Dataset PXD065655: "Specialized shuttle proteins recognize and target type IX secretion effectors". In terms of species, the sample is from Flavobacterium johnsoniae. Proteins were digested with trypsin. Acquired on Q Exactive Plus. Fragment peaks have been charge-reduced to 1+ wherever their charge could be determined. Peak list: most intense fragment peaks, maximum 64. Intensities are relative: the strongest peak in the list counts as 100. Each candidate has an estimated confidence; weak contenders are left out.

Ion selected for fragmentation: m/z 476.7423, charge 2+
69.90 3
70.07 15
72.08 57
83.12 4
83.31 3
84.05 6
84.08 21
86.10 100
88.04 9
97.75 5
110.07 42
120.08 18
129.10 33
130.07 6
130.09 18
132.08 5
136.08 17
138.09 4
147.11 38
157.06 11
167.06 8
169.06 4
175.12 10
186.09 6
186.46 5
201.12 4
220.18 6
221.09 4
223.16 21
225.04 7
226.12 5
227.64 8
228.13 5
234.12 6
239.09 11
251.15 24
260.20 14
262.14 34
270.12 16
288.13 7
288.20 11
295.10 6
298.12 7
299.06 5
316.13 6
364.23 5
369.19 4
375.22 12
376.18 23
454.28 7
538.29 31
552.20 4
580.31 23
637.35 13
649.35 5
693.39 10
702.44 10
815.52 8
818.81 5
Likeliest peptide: EWVYIDK, near certain, 99%
Formula: C46H65N9O13
Monoisotopic mass: 951.4702 Da
Error: -0.1 ppm
Backbone bonds with an ion: 5 of 6
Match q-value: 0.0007
Observed mass: 951.470 Da
Assigned peaks: 72.08 is V immonium, 84.05 is E-H2O immonium, 84.08 is K-NH3 immonium, 86.10 is L/I immonium, 88.04 is D immonium, 129.10 is y1-H2O, 130.09 is y1-NH3, 136.08 is Y immonium, 147.11 is y1, 262.14 is y2, 288.13 is a2, 298.12 is b2-H2O, 316.13 is b2, 375.22 is y3, 538.29 is y4, 637.35 is y5